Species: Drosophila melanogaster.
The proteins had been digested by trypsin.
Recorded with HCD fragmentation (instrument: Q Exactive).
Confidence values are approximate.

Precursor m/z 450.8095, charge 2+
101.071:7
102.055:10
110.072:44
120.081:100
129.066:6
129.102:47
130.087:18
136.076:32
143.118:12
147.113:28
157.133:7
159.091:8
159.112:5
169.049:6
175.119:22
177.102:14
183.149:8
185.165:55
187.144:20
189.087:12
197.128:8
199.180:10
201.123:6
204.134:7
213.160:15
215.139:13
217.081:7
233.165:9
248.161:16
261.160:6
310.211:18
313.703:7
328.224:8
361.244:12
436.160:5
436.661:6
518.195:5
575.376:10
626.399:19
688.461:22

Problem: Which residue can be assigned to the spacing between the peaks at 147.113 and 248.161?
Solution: The match is threonine (T): gap 101.048, residue mass 101.048.

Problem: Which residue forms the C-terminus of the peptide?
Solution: Lysine, K.

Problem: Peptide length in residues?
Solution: Number of residues: 8.

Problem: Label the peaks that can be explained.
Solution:
- 147.113: y1 +K
- 248.161: y2 +T
- 361.244: y3 +I
- 575.376: y5 +TI
- 688.461: y6 +I
- 213.160: b2 +LV
- 129.102: y1-H2O
- 130.087: y1-NH3
- 185.165: a2
- 310.211: internal-ITI-H2O
- 328.224: internal-ITI

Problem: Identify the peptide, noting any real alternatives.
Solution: LVITIITK [99%]